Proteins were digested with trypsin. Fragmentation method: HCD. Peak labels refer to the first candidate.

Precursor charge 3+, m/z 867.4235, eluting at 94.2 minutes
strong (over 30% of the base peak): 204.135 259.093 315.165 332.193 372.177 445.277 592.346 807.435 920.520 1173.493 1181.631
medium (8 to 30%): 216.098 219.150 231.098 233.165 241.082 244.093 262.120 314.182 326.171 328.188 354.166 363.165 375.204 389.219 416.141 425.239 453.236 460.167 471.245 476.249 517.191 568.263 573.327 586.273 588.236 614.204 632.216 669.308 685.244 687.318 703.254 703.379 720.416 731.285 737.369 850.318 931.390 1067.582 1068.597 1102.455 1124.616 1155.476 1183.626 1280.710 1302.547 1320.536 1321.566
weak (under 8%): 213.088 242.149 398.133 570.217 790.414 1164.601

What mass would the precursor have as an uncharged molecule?
Neutral mass: 2599.249 Da; formula: (m/z − 1.00728) × 3.

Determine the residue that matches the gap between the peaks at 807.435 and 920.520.
With a residue mass of 113.084, leucine or isoleucine (L/I) matches the gap of 113.085.

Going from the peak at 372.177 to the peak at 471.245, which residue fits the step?
Between the peaks lies a gap of 99.068, matching valine (V), for which the residue mass is 99.068.

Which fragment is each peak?
mz,ion
204.135,y2
332.193,y3
445.277,y4
592.346,y5
807.435,y7
920.520,y8
1067.582,y9
1124.616,y10
1181.631,y11
1280.710,y12
259.093,b2
372.177,b3
471.245,b4
586.273,b5
687.318,b6
1102.455,b11
1173.493,b12
314.182,y3-H2O
315.165,y3-NH3
703.379,y6-NH3
790.414,y7-NH3
1164.601,y11-NH3
241.082,b2-H2O
354.166,b3-H2O
453.236,b4-H2O
568.263,b5-H2O
669.308,b6-H2O
1155.476,b12-H2O
1302.547,b13-H2O
231.098,a2
216.098,internal-SQ
242.149,internal-IQ
244.093,internal-N[Deamidated]GA
262.120,internal-GGF
328.188,internal-IVD
363.165,internal-SQF
375.204,internal-AFVG
389.219,internal-QFI
476.249,internal-FLSQ

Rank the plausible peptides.
EEIVDTN[Deamidated]GAGDAFVGGFLSQFIQGK
How sure: strong, 90%
Other contenders: none found